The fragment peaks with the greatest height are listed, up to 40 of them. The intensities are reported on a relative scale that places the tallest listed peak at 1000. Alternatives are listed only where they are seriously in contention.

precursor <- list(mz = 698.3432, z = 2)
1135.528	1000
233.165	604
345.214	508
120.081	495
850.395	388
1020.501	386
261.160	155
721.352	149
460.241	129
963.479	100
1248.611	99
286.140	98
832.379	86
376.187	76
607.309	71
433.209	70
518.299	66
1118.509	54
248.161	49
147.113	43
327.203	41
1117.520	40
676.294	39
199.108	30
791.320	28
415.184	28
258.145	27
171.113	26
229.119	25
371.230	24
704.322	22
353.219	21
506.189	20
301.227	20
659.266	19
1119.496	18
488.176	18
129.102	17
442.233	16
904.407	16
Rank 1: FLN[Deamidated]GIENFDPTK, probability 99%
Modifications: deamidation on N3
Formula: C64H94N14O21
Calculated mass: 1394.6718 Da
Explained intensity: 94%
Bonds covered: 11 of 11
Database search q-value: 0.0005
Observed mass: 1394.672 Da
Order taken from the database: none
Fragment annotation: y1 = 147.113; y2 = 248.161; y3 = 345.214; y4 = 460.241; y5 = 607.309; y6 = 721.352; y7 = 850.395; y8 = 963.479; y9 = 1020.501; y10 = 1135.528; y11 = 1248.611; b2 = 261.160; b3 = 376.187; b4 = 433.209; y1-H2O = 129.102; y3-H2O = 327.203; y4-H2O = 442.233; y6-NH3 = 704.322; y7-H2O = 832.379; y10-H2O = 1117.520; y10-NH3 = 1118.509; a2 = 233.165; internal-GI = 171.113; internal-PT = 199.108; internal-LN[Deamidated] = 229.119; internal-LN[Deamidated]G = 286.140; internal-N[Deamidated]GIE = 415.184; internal-ENFD = 506.189; F immonium = 120.081

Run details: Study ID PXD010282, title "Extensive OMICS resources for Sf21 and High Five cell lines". Organisms in this study: Spodoptera frugiperda and Trichoplusia ni. Sample details: strain: High Five; material: cells; extract: tryptic peptides, high pH reversed-phase prefractionated; method: MaxQuant Andromeda peak list, HCD FTMS. Enzymatic digestion was performed using trypsin. These are deconvoluted peaks, so an ion of higher charge, the precursor included, can appear at its 1+ m/z.